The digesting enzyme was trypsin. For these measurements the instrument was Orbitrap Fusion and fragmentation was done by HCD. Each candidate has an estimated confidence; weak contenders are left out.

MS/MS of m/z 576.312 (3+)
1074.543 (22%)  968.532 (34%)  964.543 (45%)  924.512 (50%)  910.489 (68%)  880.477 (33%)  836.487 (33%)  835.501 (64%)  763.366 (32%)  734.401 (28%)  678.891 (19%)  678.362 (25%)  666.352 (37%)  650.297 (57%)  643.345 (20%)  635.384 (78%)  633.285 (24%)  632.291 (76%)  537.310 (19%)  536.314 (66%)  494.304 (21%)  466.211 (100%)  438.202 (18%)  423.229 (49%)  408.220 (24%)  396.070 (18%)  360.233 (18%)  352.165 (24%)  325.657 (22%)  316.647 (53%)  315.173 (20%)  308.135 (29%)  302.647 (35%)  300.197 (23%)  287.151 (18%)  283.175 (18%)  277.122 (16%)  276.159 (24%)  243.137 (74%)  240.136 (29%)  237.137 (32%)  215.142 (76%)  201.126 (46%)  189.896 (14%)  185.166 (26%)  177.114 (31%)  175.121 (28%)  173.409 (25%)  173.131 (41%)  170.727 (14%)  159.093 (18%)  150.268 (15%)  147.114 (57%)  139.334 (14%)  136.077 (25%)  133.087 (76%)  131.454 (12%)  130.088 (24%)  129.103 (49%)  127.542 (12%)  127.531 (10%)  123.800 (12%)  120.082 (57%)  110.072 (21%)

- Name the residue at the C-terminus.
  K, that is, lysine.

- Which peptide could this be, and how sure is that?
  VHDNPSIESLVLFEK
Certainty: very high

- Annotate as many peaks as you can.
  y1 +K = 147.114, y2 +E = 276.159, y3 +F = 423.229, y4 +L = 536.314, y5 +V = 635.384, y7 +SL = 835.501, y8 +E = 964.543, b2 +VH = 237.137, b3 +D = 352.165, b4 +N = 466.211, b6 +PS = 650.297, y1-H2O = 129.103, y1-NH3 = 130.088, b6-H2O = 632.291, b6-H2O++ = 316.647, b8-NH3++ = 438.202, b10-H2O = 1074.543, SI-CO internal = 173.131, SI internal = 201.126, IE-CO internal = 215.142, IE internal = 243.137, FE internal = 277.122, SLV internal = 300.197, VLF internal = 360.233, imm H = 110.072, imm F = 120.082

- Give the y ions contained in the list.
  y1, y2, y3, y4, y5, y7 and y8.

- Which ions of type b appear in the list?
  b2, b3, b4 and b6.

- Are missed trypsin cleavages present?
  No site was missed.